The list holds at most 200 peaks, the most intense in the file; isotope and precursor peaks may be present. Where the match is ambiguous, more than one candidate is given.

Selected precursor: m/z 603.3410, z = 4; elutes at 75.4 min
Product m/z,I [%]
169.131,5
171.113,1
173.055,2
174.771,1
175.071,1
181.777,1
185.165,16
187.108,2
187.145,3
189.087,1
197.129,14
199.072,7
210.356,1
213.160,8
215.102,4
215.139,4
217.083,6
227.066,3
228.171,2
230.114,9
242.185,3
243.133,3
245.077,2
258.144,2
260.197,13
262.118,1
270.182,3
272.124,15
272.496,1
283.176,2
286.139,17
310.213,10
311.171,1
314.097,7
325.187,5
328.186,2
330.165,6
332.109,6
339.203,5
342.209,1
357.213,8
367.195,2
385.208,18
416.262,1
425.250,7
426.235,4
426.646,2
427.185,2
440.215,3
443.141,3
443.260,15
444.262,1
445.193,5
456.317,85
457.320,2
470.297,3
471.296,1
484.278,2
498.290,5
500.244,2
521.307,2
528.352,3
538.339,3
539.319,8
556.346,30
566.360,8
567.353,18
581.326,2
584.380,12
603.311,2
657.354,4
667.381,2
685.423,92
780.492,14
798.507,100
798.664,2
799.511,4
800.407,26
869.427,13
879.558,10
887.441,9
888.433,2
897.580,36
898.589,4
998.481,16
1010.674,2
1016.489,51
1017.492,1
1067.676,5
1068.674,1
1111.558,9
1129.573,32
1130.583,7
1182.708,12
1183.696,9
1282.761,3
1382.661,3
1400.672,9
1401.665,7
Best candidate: KVGGTIEDSELVDGLVLTQPVIK (prob. 99%)
Modified residues: none; Molecular formula: C107H184N26O36; Calculated monoisotopic mass: 2409.3367 Da; Precursor mass error: -0.7 ppm; Matched intensity: 90%; Backbone bonds with an ion: 17 of 22; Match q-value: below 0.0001; Protein: T-complex protein 1 subunit delta (SMACR_00605, A0A8S8ZHD3); Taxon: Sordaria macrospora; Stretches of unproven order: K1-V2, E7-D8, P20-V21, I22-K23
Marked peaks: 171.113 is internal-GL, 173.055 is internal-DG, 185.165 is internal-LV-28, 187.108 is internal-VD-28, 187.145 is internal-TI-28, 189.087 is internal-SE-28, 197.129 is internal-PV, 199.072 is internal-SE-18, 213.160 is internal-LV, 215.102 is internal-VD, 215.139 is internal-TI, 217.083 is internal-SE, 227.066 is internal-ED-18, 228.171 is b2, 230.114 is internal-TQ, 242.185 is y2-18, 243.133 is internal-IE, 245.077 is internal-ED, 260.197 is y2, 270.182 is internal-GLV, 272.124 is internal-VDG, 286.139 is internal-DGL, 310.213 is internal-PVI, 314.097 is internal-EDS-18, 325.187 is b4-17, 328.186 is internal-LVD, 330.165 is internal-SEL, 332.109 is internal-EDS, 342.209 is b4, 385.208 is internal-LVDG, 425.250 is b5-18, 426.235 is b5-17, 443.260 is b5, 444.262 is b5 iso1, 445.193 is internal-IEDS, 456.317 is y4, 457.320 is y4 iso1, 528.352 is a6, 538.339 is b6-18, 539.319 is b6-17, 556.346 is b6, 567.353 is y5-17, 584.380 is y5, 667.381 is b7-18, 685.423 is y6, 780.492 is y7-18, 798.507 is y7, 799.511 is y7 iso1, 800.407 is b8, 869.427 is b9-18, 879.558 is y8-18, 887.441 is b9, 897.580 is y8, 898.589 is y8 iso1, 998.481 is b10-18, 1010.674 is y9, 1016.489 is b10, 1017.492 is b10 iso1, 1067.676 is y10, 1068.674 is y10 iso1, 1111.558 is b11-18, 1129.573 is b11, 1130.583 is b11 iso1, 1182.708 is y11, 1382.661 is b14-18, 1400.672 is b14, 1401.665 is b14 iso1

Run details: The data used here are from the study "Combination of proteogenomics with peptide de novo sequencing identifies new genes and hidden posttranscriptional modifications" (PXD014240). Organism(s): Sordaria macrospora. Sample details: strain: R19027 (wild type); genotype: wild type; genome: PRJNA391581; material: mycelium; time: 7 days; medium: BMM liquid medium; method: trypsin digestion, pH 8. Digested with trypsin.